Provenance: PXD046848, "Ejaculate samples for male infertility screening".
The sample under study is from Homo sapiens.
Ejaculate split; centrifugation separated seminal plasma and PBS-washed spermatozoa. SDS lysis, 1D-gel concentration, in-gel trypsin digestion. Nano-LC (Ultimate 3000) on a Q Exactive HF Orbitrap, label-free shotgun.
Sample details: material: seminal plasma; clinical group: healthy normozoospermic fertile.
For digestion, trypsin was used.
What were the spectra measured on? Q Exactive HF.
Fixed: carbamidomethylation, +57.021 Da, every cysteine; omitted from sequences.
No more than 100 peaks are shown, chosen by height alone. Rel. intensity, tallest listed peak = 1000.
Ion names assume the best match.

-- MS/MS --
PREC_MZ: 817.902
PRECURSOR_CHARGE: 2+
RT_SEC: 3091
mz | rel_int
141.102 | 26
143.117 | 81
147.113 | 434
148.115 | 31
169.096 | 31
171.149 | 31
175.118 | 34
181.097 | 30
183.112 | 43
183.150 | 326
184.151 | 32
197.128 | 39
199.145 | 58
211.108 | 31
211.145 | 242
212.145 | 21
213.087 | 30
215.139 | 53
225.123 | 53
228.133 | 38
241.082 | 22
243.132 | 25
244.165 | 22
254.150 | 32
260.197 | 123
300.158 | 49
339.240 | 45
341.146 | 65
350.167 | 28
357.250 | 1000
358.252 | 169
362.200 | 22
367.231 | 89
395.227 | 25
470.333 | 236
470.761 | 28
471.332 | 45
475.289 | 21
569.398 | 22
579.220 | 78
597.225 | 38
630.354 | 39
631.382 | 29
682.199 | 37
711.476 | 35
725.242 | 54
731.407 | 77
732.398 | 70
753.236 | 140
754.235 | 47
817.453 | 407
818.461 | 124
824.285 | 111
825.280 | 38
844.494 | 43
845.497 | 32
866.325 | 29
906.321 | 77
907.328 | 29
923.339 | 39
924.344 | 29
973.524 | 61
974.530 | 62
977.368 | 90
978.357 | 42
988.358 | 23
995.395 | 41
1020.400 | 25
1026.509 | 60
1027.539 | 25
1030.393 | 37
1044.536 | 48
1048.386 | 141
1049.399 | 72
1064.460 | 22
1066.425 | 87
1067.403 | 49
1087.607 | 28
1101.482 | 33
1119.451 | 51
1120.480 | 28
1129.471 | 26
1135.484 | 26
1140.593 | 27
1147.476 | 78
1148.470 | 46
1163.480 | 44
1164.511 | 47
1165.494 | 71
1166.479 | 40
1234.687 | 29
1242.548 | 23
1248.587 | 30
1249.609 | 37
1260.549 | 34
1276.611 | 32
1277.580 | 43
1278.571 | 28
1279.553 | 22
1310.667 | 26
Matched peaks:
- 357.250: y3
- 147.113: y1
- 183.150: internal-IP-CO
- 211.145: internal-IP
- 470.333: y4
- 358.252: y3 M+1
- 1048.386: b10-H2O
- 260.197: y2
- 977.368: b9-H2O
- 1066.425: b10
- 1147.476: b11-H2O
- 906.321: b8-H2O
- 1165.494: b11
- 215.139: a2
- 225.123: b2-H2O
- 300.158: b3
- 1044.536: y10-H2O
- 1148.470: b11-H2O M+1
- 471.332: y4 M+1
- 339.240: y3-H2O
- 711.476: y7
- 1260.549: b12-H2O
- 148.115: y1 M+1
- 907.328: b8-H2O M+1
- 243.132: b2
- 395.227: b4-H2O
- 569.398: y5
Top hit: ELGICPDDAAVIPIK with an aluminium ion in place of three protons (+23.958 Da) (unlocalised)
Probability: 0.90
Neutral mass: 1633.789 Da